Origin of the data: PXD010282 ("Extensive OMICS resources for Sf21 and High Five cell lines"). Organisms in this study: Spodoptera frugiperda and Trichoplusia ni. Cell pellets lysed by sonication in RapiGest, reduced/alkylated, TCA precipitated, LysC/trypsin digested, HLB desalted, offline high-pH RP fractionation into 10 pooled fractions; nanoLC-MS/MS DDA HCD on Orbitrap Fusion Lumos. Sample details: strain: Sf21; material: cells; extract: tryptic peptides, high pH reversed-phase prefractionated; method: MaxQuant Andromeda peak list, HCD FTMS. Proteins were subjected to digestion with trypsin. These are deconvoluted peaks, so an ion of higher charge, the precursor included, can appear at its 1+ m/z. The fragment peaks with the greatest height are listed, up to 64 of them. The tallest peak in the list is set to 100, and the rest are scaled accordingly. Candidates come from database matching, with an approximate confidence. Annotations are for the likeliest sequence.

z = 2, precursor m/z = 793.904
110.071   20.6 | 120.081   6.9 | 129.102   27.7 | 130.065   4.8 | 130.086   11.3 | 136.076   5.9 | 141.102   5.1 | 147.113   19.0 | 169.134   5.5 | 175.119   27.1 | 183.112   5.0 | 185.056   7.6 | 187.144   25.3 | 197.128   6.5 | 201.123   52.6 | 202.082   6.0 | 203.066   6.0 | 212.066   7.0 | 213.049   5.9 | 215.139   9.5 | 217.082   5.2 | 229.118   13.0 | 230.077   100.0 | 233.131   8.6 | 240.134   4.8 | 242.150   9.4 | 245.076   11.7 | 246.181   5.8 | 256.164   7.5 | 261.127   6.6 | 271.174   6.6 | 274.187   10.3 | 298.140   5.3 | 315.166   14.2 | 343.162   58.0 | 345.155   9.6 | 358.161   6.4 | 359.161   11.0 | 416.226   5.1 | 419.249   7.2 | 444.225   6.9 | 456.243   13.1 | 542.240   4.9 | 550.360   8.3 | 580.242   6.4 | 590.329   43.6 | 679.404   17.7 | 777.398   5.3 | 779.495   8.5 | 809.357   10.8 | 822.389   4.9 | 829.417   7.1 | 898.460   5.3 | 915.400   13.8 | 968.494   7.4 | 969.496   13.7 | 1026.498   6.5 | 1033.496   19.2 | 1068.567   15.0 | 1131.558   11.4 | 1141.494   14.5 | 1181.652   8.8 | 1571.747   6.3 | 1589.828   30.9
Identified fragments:
y1 +K	147.113
y2 +V	246.181
y5 +PGW[Trp->Kynurenin]	590.329
y10	1131.558
b2 +DN	230.077
b3 +I	343.162
b4 +L	456.243
y1-H2O	129.102
y1-NH3	130.086
y9-CH4SO	968.494
b2-H2O	212.066
b2-NH3	213.049
a2	202.082
a3	315.166
internal PGW[Trp->Kynurenin]	345.155
internal PGW[Trp->Kynurenin]V	444.225
imm(H)	110.071
Match: DNILVASM[Oxidation]HPGW[Trp->Kynurenin]VK
Probability: 35%
Next best: none of these [65%]
Observed mass: 1585.793 Da